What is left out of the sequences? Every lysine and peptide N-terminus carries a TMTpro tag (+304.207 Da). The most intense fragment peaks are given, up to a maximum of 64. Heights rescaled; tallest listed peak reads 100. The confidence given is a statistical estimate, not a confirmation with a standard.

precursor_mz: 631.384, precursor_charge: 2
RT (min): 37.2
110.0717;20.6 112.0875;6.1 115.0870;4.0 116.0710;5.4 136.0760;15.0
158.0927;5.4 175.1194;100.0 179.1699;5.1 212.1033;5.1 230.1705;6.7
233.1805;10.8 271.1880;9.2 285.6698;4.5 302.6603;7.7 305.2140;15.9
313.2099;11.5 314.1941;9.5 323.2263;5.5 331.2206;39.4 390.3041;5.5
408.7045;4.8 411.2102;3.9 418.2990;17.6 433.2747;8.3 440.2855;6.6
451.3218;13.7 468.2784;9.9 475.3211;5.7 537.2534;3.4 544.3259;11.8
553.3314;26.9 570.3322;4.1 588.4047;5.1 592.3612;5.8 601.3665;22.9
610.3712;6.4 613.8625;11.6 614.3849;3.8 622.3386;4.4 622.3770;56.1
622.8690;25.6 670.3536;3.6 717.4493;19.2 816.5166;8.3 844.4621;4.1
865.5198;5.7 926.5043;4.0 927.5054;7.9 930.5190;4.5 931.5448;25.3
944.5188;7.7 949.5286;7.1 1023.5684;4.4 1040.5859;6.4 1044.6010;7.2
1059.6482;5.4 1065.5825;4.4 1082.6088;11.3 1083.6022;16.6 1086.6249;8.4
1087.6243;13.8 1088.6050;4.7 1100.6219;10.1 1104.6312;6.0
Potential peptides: {"IGLEVDRR": "99%"}
Molecular formula: C48[13C]7H97N15[15N]2O16; Intensity explained: 50%; Cleavages seen: 7 of 7; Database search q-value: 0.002; Neutral mass: 1260.753 Da; Residues the ladder does not order: none
Identified fragments: 112.0875 (imm(R-NH3)), 158.0927 (y1-NH3), 175.1194 (y1), 305.2140 (intact tag), 313.2099 (y2-H2O), 314.1941 (y2-NH3), 331.2206 (y2), 390.3041 (a1), 418.2990 (b1), 475.3211 (b2), 544.3259 (b7++), 588.4047 (b3), 622.3770 (p-H2O++), 622.8690 (p-NH3++), 717.4493 (b4), 816.5166 (b5), 844.4621 (y7), 931.5448 (b6)

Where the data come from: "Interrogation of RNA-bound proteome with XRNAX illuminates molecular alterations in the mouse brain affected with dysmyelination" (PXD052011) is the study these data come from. This sample is of Mus musculus origin. Conditions of this sample: material: whole brain. The sample was digested using trypsin. Instrument = Q Exactive HF-X; fragmentation = HCD.